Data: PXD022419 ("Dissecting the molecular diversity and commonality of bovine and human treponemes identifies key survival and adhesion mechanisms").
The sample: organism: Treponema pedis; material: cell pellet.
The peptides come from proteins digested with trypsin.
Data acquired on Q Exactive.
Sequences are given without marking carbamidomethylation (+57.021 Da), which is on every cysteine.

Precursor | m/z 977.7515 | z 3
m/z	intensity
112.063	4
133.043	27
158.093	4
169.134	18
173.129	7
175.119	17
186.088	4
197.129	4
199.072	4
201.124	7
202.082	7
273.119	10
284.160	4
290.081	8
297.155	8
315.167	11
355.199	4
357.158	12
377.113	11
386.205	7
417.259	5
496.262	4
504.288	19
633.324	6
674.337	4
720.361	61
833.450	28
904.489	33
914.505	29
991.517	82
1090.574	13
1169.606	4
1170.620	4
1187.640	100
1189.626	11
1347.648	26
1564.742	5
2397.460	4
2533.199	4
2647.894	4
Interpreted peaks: {"y1": 175.119, "y4": 417.259, "y5": 504.288, "y6": 633.324, "y7": 720.361, "y8": 833.450, "y9": 904.489, "y10": 991.517, "y10^2+": 496.262, "y11": 1090.574, "y12": 1187.640, "y13": 1347.648, "y13^2+": 674.337, "b2": 201.124, "b3": 315.167, "b4": 386.205, "y1-NH3": 158.093, "y12-NH3": 1170.620, "b3-H2O": 297.155, "a2": 173.129, "int. PV-CO": 169.134, "int. NA": 186.088, "int. PV": 197.129, "int. SN": 202.082, "int. SNA": 273.119, "int. PVS": 284.160, "int. CE": 290.081, "int. PVSA": 355.199, "int. CPV": 357.158, "int. SCE": 377.113, "C(cam) immonium": 133.043}
Peptide candidates:
1) ISNACTNCASCESECPVSAISESGGKR	99%
Elemental formula: C112H187N37O47S4 | Precursor mass error: +2.2 ppm | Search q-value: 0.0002 | Source protein: Ferredoxin, 2(4Fe-4S) (TPE_2357, S6A4V7) | Precursor neutral mass: 2930.233 Da | Residues whose order the peaks leave open: I1-S2, C5-E14, G24-K26